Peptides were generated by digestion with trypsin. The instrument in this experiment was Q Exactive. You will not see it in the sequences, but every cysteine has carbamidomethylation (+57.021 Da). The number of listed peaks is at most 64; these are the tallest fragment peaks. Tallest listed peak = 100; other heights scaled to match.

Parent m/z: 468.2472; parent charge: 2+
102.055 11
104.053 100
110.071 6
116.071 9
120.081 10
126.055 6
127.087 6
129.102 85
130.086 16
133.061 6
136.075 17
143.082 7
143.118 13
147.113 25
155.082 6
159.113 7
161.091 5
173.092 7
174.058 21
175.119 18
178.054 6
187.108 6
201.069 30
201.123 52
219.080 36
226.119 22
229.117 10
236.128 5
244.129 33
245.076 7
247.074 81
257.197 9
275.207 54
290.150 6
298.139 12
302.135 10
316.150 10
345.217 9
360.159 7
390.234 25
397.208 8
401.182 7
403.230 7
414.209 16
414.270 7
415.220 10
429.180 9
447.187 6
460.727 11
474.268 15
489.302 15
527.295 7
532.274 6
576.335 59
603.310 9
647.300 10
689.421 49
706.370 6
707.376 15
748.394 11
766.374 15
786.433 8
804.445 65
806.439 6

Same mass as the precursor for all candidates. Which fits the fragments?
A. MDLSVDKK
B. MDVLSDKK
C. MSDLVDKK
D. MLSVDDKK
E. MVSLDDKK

Option A: MDLSVDKK. In terms of matched b and y ions, the counts are 10 for A, 7 for B, 7 for C, 4 for D and 4 for E.

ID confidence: 99%
Identified fragments:
- imm. M, 104.05
- y1-H2O+, 129.10
- b2+, 247.07
- y7+, 804.45
- y5+, 576.34
- y2+, 275.21
- LS internal, 201.12
- y6+, 689.42
- a2+, 219.08
- DK internal, 244.13
- y1+, 147.11
- y3+, 390.23
- y1-NH3+, 130.09
- y4+, 489.30
- DLS-H2O internal, 298.14
- DL internal, 229.12
- DLSV internal, 415.22
- DLS internal, 316.15
- SVD internal, 302.14
- b4-H2O+, 429.18
- y2-H2O+, 257.20
- y7-H2O+, 786.43
- b3+, 360.16
- SV-CO internal, 159.11
- SV internal, 187.11
- b4+, 447.19